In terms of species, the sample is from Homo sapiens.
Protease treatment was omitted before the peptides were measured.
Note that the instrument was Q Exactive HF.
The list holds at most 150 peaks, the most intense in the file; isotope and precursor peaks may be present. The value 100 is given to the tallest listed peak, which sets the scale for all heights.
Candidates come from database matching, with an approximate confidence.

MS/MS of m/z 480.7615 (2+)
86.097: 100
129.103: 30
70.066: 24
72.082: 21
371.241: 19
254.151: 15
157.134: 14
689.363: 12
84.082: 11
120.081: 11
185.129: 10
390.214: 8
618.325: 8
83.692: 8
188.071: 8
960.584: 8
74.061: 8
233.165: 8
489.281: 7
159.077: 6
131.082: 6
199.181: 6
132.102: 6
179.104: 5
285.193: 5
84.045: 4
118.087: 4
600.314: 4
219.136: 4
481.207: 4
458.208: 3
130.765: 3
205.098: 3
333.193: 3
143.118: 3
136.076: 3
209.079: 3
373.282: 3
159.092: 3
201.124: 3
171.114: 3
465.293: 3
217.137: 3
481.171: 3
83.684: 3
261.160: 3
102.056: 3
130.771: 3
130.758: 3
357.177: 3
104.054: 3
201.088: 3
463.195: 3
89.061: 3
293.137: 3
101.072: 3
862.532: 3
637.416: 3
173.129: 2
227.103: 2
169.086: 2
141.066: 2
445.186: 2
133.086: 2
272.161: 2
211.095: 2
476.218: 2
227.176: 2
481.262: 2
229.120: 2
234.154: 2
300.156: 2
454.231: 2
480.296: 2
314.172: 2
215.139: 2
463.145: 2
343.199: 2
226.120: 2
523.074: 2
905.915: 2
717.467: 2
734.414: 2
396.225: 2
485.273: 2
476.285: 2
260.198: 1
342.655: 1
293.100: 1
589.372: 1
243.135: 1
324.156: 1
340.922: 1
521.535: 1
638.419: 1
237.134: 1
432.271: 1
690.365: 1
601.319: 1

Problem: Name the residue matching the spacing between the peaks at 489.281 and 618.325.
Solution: Spacing 129.044 -> glutamate (E), residue mass 129.043.

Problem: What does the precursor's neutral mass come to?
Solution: With 1.00728 as the proton mass, (m/z − 1.00728) × 2 = 959.508 Da.

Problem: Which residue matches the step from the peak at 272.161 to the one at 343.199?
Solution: The separation is 71.038, consistent with alanine (A) at residue mass 71.037.

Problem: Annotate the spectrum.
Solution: 205.10 -> y1; 333.19 -> y2; 390.21 -> y3; 489.28 -> y4; 618.33 -> y5; 689.36 -> y6; 159.08 -> b2; 272.16 -> b3; 343.20 -> b4; 600.31 -> y5-H2O; 141.07 -> b2-H2O; 254.15 -> b3-H2O; 454.23 -> b5-H2O; 131.08 -> a2; 285.19 -> int. VGK; 300.16 -> int. AEV; 314.17 -> int. IAE; 357.18 -> int. AEVG; 72.08 -> imm V; 74.06 -> imm T; 84.05 -> imm E-H2O; 84.08 -> imm K-NH3; 86.10 -> imm L/I; 102.06 -> imm E; 159.09 -> imm W; 601.32 -> y5-H2O isotope; 690.37 -> y6 isotope

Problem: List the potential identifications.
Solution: GTIAEVGKW (confidence 0.99)

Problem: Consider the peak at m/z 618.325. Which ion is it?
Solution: m/z 618.325 is y5: the last 5 residues (EVGKW), charge 1+.

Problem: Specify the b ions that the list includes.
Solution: b2, b3 and b4.

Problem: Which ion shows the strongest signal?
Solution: The annotation at m/z 86.097 is imm L/I, which stands for the immonium ion of leucine or isoleucine.

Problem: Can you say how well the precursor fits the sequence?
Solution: Theoretical m/z = 480.7611, thus error = +0.8 ppm.